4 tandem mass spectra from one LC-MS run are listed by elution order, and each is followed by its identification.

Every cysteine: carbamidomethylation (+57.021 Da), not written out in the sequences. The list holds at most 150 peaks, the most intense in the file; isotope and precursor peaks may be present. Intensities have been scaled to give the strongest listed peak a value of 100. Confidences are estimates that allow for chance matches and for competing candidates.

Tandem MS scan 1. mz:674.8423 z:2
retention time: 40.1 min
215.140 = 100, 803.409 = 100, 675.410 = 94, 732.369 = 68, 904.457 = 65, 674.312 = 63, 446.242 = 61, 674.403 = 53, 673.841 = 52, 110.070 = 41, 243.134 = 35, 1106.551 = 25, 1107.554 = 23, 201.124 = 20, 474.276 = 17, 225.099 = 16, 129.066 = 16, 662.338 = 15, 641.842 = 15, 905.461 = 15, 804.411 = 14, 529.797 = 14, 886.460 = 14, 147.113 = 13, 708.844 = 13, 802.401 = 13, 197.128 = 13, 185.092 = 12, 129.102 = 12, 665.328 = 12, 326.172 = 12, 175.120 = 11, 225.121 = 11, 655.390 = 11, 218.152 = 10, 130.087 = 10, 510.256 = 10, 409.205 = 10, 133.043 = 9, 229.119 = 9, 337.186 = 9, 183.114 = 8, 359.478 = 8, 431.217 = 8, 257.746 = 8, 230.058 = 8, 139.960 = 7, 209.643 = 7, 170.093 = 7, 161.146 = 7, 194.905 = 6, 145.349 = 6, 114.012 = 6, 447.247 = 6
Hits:
1. EITTTAANTPAMK (99%)
Matched intensity: 47%
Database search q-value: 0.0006
Residues the ladder does not order: E1-I2, A7-N8, P10-M12
Assignments: 129.102 = y1-H2O; 130.087 = y1-NH3; 147.113 = y1; 215.140 = a2; 225.121 = b2-H2O; 243.134 = b2; 326.172 = b3-H2O; 446.242 = y4; 447.247 = y4 isotope; 732.369 = y7; 802.401 = b8; 803.409 = y8; 804.411 = y8 isotope; 904.457 = y9; 905.461 = y9 isotope; 1106.551 = y11; 1107.554 = y11 isotope

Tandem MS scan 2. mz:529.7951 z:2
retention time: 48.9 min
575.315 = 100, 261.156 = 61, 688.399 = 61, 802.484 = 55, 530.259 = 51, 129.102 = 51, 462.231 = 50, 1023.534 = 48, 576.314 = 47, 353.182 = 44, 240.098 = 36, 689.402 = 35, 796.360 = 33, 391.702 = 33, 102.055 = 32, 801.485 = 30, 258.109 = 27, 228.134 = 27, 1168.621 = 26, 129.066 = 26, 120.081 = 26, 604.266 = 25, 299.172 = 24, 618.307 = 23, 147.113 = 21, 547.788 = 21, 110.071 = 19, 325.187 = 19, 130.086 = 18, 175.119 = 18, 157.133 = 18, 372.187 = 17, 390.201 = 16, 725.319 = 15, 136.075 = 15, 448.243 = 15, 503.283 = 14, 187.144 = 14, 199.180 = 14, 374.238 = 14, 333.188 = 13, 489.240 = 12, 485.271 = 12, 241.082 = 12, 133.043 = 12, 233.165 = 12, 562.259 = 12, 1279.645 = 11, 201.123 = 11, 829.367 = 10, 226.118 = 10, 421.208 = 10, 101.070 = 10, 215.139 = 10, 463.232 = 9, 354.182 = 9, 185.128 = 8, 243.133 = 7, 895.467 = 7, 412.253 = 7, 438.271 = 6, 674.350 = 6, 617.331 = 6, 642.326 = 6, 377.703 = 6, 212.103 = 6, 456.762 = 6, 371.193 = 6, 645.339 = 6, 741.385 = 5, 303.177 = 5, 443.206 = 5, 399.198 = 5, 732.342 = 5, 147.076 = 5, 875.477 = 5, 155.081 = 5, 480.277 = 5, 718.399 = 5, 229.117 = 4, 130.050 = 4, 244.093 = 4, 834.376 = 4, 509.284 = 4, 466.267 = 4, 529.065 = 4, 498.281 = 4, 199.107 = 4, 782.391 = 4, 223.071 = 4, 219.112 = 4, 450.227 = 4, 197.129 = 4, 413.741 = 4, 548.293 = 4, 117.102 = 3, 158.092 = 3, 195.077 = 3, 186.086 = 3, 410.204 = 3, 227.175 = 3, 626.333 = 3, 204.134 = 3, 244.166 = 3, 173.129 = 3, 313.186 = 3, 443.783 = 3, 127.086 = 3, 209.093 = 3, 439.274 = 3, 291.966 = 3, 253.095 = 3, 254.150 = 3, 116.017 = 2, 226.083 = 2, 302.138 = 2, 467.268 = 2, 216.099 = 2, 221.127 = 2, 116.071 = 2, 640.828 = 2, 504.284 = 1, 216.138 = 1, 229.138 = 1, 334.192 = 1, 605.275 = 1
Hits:
1. EQLIIESAR (99%)
Matched intensity: 33%
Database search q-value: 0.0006
Protein's organism: Drosophila melanogaster
Residues the ladder does not order: E1-Q2, S7-A8
Assignments: 101.070 = imm. Q; 102.055 = a1; 158.092 = y1-NH3; 175.119 = y1; 240.098 = b2-H2O; 241.082 = b2-NH3; 258.109 = b2; 333.188 = y3; 334.192 = y3 isotope; 353.182 = b3-H2O; 354.182 = b3-H2O isotope; 371.193 = b3; 456.762 = y8-NH3 2+; 462.231 = y4; 463.232 = y4 isotope; 466.267 = b4-H2O; 467.268 = b4-H2O isotope; 575.315 = y5; 576.314 = y5 isotope; 688.399 = y6; 689.402 = y6 isotope; 801.485 = y7
Another precursor seems to contribute: VQALEEANNDLENK, charge 3, m/z 529.59; its peaks: 147.113 = y1; 228.134 = b2; 261.156 = y2; 299.172 = b3; 390.201 = y3; 412.253 = b4; 503.283 = y4; 618.307 = y5

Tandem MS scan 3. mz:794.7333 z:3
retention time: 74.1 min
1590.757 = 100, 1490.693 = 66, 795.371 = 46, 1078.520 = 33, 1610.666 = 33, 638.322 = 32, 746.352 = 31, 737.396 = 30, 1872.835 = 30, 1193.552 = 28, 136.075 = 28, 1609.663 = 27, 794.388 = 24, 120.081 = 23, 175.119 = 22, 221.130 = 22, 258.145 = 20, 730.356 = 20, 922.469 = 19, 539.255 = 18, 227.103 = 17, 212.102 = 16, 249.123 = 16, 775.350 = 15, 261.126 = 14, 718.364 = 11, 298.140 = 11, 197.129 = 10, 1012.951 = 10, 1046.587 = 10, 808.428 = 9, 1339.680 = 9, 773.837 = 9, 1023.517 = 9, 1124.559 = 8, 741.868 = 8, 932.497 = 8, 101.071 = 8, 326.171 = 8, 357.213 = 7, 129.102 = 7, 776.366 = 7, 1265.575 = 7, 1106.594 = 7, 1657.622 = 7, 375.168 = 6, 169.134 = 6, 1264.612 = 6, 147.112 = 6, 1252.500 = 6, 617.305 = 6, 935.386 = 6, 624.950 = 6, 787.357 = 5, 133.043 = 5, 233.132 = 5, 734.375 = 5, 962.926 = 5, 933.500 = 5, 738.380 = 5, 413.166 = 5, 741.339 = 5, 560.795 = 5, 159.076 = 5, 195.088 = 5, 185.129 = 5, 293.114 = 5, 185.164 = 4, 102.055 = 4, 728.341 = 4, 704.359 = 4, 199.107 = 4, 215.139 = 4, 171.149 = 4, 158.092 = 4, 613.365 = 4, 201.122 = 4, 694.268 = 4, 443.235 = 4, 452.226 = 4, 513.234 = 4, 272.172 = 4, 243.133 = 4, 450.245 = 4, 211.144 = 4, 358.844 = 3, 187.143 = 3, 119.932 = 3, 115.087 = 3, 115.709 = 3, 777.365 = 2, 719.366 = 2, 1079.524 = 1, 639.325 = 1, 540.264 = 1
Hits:
1. M(ox)LNINQVAPNFTTNAVVSGGYR (99%)
Matched intensity: 26%
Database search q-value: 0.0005
Protein's organism: Drosophila melanogaster
Residues the ladder does not order: M1-L2, I4-Q6, V7-A8, P9-F11, G19-Y21
Assignments: 101.071 = imm. Q; 120.081 = imm. F; 136.075 = imm. Y; 158.092 = y1-NH3; 175.119 = y1; 197.129 = b2-CH4SO; 233.132 = a2; 261.126 = b2; 357.213 = internal AVVS; 375.168 = b3; 452.226 = y4; 539.255 = y5; 638.322 = y6; 639.325 = y6 isotope; 730.356 = b6; 737.396 = y7; 741.868 = y14 2+; 808.428 = y8; 922.469 = y9; 1023.517 = y10; 1124.559 = y11

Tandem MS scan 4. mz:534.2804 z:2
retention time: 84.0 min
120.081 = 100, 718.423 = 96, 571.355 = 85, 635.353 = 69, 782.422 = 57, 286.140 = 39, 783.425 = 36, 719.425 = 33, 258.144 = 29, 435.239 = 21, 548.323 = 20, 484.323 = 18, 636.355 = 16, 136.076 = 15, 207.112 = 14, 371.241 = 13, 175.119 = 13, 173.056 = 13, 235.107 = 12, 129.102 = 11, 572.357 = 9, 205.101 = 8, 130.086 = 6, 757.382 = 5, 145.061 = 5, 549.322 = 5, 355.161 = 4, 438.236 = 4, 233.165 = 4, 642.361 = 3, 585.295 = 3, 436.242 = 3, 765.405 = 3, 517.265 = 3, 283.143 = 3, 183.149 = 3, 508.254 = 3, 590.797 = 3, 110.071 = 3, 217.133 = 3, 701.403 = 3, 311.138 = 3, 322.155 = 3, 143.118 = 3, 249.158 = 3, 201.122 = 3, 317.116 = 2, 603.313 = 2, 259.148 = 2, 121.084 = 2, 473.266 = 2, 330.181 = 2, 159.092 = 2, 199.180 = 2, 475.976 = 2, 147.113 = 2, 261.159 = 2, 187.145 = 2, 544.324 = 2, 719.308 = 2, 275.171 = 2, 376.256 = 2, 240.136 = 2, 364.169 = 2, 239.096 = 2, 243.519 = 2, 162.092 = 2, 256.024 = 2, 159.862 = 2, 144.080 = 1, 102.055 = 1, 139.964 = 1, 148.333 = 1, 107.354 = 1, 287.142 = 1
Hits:
1. DGLFSILM(ox)R (99%)
Matched intensity: 83%
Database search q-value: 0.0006
Protein's organism: Drosophila melanogaster
Residues the ladder does not order: D1-G2
Assignments: 120.081 = imm. F; 121.084 = imm. F isotope; 145.061 = a2; 173.056 = b2; 175.119 = y1; 201.122 = internal SI; 207.112 = internal FS-CO; 233.165 = internal LF-CO; 235.107 = internal FS; 258.144 = a3; 259.148 = a3 isotope; 261.159 = internal LF; 286.140 = b3; 287.142 = b3 isotope; 322.155 = y2; 371.241 = y3-CH4SO; 435.239 = y3; 436.242 = y3 isotope; 484.323 = y4-CH4SO; 548.323 = y4; 549.322 = y4 isotope; 571.355 = y5-CH4SO; 572.357 = y5-CH4SO isotope; 635.353 = y5; 636.355 = y5 isotope; 718.423 = y6-CH4SO; 719.425 = y6-CH4SO isotope; 782.422 = y6; 783.425 = y6 isotope

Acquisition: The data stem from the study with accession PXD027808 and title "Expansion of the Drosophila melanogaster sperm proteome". Origin (species): Drosophila melanogaster. Sample conditions: strain: w1118; material: sperm from seminal vesicles; time: 7 days old; medium: cornmeal medium. Protease: trypsin. The peptides were measured on Q Exactive.